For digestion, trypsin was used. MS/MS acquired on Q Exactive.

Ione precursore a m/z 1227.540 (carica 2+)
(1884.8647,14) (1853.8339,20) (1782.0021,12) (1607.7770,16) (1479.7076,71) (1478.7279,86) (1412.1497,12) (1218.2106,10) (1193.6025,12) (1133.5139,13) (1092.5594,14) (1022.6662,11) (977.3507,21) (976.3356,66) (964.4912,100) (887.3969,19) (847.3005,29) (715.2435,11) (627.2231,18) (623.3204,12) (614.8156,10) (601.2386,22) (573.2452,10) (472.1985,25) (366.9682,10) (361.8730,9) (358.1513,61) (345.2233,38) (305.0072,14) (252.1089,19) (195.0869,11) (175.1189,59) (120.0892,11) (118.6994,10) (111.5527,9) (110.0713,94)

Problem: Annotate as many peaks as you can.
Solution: 175.1189 y1; 345.2233 y3; 623.3204 y5; 964.4912 y8; 1092.5594 y9; 1193.6025 y10; 1478.7279 y13; 1607.7770 y14; 1853.8339 y16; 358.1513 b3; 472.1985 b4; 601.2386 b5; 847.3005 b7; 976.3356 b8; 715.2435 b6-NH3; 573.2452 a5; 195.0869 GH internal; 252.1089 HN internal; 110.0713 imm. H

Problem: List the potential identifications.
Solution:
#1 YGHNEMDEPSTTQPMLYDAVR [99%]

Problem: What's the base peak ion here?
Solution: m/z 964.4912 is due to y8, that is, the last 8 residues (PMLYDAVR), charge 1+.

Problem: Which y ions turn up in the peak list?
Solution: y1, y3, y5, y8, y9, y10, y13, y14 and y16.